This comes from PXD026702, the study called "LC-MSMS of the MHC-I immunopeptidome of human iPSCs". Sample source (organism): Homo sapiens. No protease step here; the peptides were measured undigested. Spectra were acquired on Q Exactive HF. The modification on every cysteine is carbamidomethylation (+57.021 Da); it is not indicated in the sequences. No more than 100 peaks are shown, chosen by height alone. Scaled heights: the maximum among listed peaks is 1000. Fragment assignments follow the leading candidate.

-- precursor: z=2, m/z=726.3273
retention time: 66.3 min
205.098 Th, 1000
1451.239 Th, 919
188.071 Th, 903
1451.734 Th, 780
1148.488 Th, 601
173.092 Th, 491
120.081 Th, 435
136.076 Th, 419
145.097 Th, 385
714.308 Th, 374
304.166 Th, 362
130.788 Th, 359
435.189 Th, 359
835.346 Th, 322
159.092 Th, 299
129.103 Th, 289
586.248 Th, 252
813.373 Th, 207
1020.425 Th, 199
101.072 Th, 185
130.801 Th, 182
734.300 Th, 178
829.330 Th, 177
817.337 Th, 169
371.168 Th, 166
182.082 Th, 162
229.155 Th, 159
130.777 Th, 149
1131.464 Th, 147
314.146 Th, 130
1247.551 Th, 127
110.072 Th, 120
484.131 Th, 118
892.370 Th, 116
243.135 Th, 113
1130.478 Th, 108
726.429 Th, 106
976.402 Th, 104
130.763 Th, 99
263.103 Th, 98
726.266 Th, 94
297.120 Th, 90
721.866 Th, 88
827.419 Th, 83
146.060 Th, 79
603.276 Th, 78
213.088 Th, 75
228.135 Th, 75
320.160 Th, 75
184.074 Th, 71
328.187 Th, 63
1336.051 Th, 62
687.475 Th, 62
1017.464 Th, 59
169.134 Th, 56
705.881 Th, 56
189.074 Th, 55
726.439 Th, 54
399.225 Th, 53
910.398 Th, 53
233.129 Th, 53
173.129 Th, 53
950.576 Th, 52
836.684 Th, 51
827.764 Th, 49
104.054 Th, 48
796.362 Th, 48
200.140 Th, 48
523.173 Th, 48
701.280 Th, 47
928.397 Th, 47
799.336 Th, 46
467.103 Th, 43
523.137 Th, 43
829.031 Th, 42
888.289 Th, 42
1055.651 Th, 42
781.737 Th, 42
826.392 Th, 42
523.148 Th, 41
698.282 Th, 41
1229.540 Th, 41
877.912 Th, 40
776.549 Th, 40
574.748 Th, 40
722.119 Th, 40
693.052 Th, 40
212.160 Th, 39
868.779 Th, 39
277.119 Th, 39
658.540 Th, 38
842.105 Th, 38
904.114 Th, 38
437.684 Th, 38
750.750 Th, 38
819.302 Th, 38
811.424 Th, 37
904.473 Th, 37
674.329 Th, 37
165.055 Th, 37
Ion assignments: imm. Q at 101.072, imm. F at 120.081, a2 at 145.097, imm. W at 159.092, b2 at 173.092, y1 at 205.098, y2 at 304.166, int GQQ at 314.146, b3 at 320.160, b4 at 435.189, int PDSTGQ at 586.248, b7 at 734.300, b8-H2O at 817.337, b8 at 835.346, b9 at 892.370, y9 at 1017.464, b10 at 1020.425, b11-H2O at 1130.478, b11-NH3 at 1131.464, b11 at 1148.488, b12-H2O at 1229.540, b12 at 1247.551
Possible sequences:
- TAFDPDSTGQQVW - 99%
Formula: C64H90N16O23 | Theoretical neutral mass: 1450.6365 Da | Precursor error: +2.5 ppm | Bond coverage: 9 of 12 | Protein: Non-lysosomal glucosylceramidase (GBA2, Q9HCG7) | Protein positions: 351-363 | Measured neutral mass: 1450.640 Da | Residues the ladder does not order: T1-A2, P5-S7